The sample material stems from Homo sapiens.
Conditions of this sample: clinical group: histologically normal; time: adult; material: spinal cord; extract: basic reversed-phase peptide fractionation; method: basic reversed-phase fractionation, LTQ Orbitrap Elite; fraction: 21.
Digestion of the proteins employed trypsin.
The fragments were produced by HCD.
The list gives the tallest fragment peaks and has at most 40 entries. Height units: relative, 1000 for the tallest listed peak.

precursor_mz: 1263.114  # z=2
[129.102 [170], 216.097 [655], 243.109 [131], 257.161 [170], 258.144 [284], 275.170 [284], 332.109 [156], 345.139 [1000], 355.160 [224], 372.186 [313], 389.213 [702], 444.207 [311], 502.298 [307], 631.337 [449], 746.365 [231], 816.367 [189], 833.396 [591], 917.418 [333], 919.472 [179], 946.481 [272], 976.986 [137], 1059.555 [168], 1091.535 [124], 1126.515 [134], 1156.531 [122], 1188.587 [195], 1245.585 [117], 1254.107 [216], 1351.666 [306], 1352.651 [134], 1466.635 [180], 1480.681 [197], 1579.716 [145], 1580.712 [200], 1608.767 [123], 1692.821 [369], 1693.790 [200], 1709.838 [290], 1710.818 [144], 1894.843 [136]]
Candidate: SQEVEDKTKEYELLSDELNQK - 99%
Mods: none; Chemical formula: C107H173N27O43; Monoisotopic mass: 2524.2181 Da; Bonds covered: 16 of 20; Protein: Kinesin-1 heavy chain (KIF5B, P33176); Protein positions: 506-526; Organism: Homo sapiens
Explained peaks: 275.17 is y2, 389.21 is y3, 502.30 is y4, 631.34 is y5, 746.37 is y6, 833.40 is y7, 946.48 is y8, 1059.56 is y9, 1351.67 is y11, 1709.84 is y14, 919.47 is y15++, 976.99 is y16++, 216.10 is b2, 345.14 is b3, 444.21 is b4, 816.37 is b7, 917.42 is b8, 1692.82 is b14, 129.10 is y1-H2O, 257.16 is y2-H2O, 258.14 is y2-NH3, 372.19 is y3-NH3, 1156.53 is b10-H2O, 1254.11 is precursor-H2O++, 243.11 is NQ internal, 332.11 is SDE internal